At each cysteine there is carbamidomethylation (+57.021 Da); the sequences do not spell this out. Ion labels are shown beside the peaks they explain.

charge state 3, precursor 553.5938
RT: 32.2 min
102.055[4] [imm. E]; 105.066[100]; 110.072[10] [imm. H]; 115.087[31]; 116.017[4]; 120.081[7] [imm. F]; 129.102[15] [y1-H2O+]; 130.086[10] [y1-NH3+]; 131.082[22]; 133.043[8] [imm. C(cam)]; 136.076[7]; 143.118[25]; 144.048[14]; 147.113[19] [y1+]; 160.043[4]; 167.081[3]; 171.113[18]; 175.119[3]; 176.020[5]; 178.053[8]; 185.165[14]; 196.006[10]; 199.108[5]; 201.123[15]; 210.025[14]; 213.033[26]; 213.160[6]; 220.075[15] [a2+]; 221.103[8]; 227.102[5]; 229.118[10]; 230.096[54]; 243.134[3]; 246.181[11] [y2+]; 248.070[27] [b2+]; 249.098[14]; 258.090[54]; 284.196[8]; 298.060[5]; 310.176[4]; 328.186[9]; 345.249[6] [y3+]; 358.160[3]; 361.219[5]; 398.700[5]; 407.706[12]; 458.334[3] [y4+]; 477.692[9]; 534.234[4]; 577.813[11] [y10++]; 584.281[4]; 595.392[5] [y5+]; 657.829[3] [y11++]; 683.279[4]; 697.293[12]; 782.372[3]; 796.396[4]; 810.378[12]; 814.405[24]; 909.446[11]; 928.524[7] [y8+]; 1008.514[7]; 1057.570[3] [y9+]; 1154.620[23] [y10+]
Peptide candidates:
#1 SCPCPEGFEHIVVK | 0.99
Molecular formula: C72H111N19O22S2; Calculated monoisotopic mass: 1657.7592 Da; Error: +0.2 ppm; Share of listed intensity explained: 23%; Bond coverage: 10 of 13; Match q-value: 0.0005; Residues the ladder does not order: S1-C2, G7-E9

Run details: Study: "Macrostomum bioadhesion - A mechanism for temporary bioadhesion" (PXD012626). Species: Macrostomum lignano. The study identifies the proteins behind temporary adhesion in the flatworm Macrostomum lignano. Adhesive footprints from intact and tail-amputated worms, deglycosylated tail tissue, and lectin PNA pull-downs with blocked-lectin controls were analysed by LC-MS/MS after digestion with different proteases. The proteins were cleaved with trypsin. Data were collected with HCD fragmentation on Q Exactive.